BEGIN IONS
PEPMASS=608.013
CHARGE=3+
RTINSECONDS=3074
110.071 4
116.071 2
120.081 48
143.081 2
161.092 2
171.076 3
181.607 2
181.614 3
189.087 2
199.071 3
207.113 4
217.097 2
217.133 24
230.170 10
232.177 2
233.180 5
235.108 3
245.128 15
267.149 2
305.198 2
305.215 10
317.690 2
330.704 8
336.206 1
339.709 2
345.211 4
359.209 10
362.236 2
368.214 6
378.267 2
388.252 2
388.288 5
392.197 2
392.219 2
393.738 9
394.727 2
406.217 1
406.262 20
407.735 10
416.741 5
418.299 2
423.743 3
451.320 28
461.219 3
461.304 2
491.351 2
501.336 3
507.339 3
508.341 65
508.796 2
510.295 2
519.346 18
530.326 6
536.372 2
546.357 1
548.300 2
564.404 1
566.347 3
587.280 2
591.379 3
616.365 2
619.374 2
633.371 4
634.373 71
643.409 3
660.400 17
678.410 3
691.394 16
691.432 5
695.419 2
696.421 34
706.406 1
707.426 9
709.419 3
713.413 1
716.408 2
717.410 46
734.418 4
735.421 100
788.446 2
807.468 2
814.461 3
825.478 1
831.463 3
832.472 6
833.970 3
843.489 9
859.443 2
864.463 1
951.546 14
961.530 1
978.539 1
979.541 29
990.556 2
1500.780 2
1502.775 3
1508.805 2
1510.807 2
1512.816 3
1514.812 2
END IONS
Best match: [TMTpro]-TLDTPFFSTGK[TMTpro]
Probability: 0.99
Close rivals: none
Modified residues: a TMTpro tag on the N-terminus and a TMTpro tag on K11 | Molecular formula: C72[13C]14H134N14[15N]4O24 | Calculated monoisotopic mass: 1821.0169 Da | Explained intensity: 72% | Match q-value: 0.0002 | Taxon: Homo sapiens | Observed mass: 1821.017 Da | Residues whose order the peaks leave open: none
Fragment assignments: imm F 120.081; int(ST-CO) 161.092; int(ST-H2O) 171.076; int(ST) 189.087; int(FS-CO) 207.113; int(FS-H2O) 217.097; int(PF-CO) 217.133; int(FS) 235.108; int(PF) 245.128; y3(2+) 305.198; tag ion 305.215; y4-H2O(2+) 339.709; a1 378.267; int(PFF) 392.197; b1 406.262; y1 451.320; a2 491.351; b2-H2O 501.336; y2 508.341; b2 519.346; y3-H2O 591.379; b3-H2O 616.365; b3 634.373; y4-H2O 678.410; y4 696.421; a4 707.426; b4-H2O 717.410; b4 735.421; b5-H2O 814.461; y5-H2O 825.478; b5 832.472; y5 843.489; a6 951.546; b6-H2O 961.530; b6 979.541; y6 990.556

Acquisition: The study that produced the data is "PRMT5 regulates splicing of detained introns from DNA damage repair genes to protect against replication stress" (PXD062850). Origin (species): Homo sapiens. The study asks why Merkel cell carcinoma cells are sensitive to PRMT5 inhibition. Cells were treated with a PRMT5 inhibitor for 4, 8 or 12 days and profiled by multiplexed TMT proteomics, alongside CRISPR screening and transcriptome analysis of detained intron splicing. Sample details: material: Merkel cell carcinoma cells. Proteins were digested with trypsin. Acquired on Orbitrap Eclipse with HCD.